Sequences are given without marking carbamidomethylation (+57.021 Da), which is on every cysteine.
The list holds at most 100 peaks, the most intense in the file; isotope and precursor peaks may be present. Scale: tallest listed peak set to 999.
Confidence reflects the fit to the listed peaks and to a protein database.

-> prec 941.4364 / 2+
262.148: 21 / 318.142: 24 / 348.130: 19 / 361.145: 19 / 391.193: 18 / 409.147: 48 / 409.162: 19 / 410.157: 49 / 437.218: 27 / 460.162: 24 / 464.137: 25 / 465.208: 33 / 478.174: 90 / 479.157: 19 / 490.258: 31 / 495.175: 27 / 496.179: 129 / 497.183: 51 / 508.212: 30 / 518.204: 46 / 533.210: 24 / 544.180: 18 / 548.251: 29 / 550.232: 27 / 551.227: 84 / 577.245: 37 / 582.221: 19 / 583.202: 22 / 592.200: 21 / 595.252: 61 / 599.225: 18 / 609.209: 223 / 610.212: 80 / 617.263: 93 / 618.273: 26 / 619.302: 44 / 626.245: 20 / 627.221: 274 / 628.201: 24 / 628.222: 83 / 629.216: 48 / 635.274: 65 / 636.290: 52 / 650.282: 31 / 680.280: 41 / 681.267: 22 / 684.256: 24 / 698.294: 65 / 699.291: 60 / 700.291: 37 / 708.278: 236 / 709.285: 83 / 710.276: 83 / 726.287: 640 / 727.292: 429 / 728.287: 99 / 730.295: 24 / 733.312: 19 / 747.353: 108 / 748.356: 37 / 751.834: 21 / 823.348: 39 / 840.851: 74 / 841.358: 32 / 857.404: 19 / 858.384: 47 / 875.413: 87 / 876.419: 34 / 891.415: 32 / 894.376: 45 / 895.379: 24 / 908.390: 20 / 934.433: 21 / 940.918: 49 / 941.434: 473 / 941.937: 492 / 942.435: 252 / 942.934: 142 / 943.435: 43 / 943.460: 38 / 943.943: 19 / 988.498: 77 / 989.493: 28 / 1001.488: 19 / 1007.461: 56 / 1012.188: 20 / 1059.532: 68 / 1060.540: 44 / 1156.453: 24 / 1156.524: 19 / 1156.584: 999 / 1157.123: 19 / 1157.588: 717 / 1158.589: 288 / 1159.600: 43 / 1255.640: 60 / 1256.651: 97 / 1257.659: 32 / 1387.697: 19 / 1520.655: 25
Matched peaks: 262.148 (y2) | 409.147 (b3) | 465.208 (FSMV internal) | 478.174 (b4-H2O) | 490.258 (y4) | 496.179 (b4) | 497.183 (b4 iso1) | 599.225 (a5) | 609.209 (b5-H2O) | 610.212 (b5-H2O iso1) | 619.302 (y5) | 627.221 (b5) | 628.222 (b5 iso1) | 698.294 (a6) | 708.278 (b6-H2O) | 709.285 (b6-H2O iso1) | 726.287 (b6) | 727.292 (b6 iso1) | 747.353 (y6) | 748.356 (y6 iso1) | 823.348 (b7) | 857.404 (y7-H2O) | 858.384 (y7-NH3) | 875.413 (y7) | 876.419 (y7 iso1) | 894.376 (b8) | 895.379 (b8 iso1) | 941.434 (p++) | 941.937 (p++ iso1) | 942.435 (p++ iso2) | 942.934 (p++ iso3) | 988.498 (y8) | 989.493 (y8 iso1) | 1007.461 (b9) | 1059.532 (y9) | 1060.540 (y9 iso1) | 1156.584 (y10) | 1157.588 (y10 iso1) | 1158.589 (y10 iso2) | 1159.600 (y10 iso3) | 1255.640 (y11)
First choice: TCFSMVPALQQELDSR
ID confidence: 90%
Alternative assignments: none close
Modifications: only the fixed ones | Formula: C79H128N22O27S2 | Calculated mass: 1880.8761 Da | Matched intensity: 76% | Order not fixed by the main ion series: T1-F3, L13-D14, S15-R16

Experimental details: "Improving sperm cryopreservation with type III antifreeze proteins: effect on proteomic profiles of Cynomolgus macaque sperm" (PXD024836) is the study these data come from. The sample: organism: Macaca fascicularis; material: sperm. Digestion enzyme: trypsin. Acquisition was done on timsTOF Pro.